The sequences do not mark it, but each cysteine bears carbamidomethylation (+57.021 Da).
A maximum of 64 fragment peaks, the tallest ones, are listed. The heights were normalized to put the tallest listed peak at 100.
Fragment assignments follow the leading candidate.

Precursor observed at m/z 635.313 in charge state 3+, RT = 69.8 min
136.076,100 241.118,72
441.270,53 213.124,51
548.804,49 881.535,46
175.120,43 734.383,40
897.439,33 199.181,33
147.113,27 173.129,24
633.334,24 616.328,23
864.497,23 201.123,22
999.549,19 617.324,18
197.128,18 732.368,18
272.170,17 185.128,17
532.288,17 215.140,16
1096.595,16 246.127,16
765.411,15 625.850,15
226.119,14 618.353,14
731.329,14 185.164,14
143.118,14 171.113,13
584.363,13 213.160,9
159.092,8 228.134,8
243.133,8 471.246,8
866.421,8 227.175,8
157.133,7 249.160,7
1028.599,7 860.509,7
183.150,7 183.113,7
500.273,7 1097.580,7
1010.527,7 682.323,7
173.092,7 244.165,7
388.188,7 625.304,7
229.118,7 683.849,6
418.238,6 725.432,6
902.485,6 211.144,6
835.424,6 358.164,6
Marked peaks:
- 136.076: Y immonium
- 175.120: y(1)+
- 734.383: y(7)+
- 897.439: y(8)+
- 633.334: y(6)+
- 532.288: y(5)+
- 246.127: a(2)+
- 731.329: b(7)+
- 1010.527: y(9)+
- 418.238: y(4)+
Candidate: CLTADGLYLYTTNSVGR
Match probability: 99%
Chemical formula: C82H130N22O28S; Monoisotopic mass: 1902.9146 Da; Measured neutral mass: 1902.917 Da

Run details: Species listed for the study: Homo sapiens and Mus musculus. Experimental condition: strain: hiPSC-derived induced neurons; material: induced neurons; time: 3 weeks; extract: postsynaptic density fraction. Proteolysis: trypsin. Note that the data were acquired on Q Exactive with HCD fragmentation.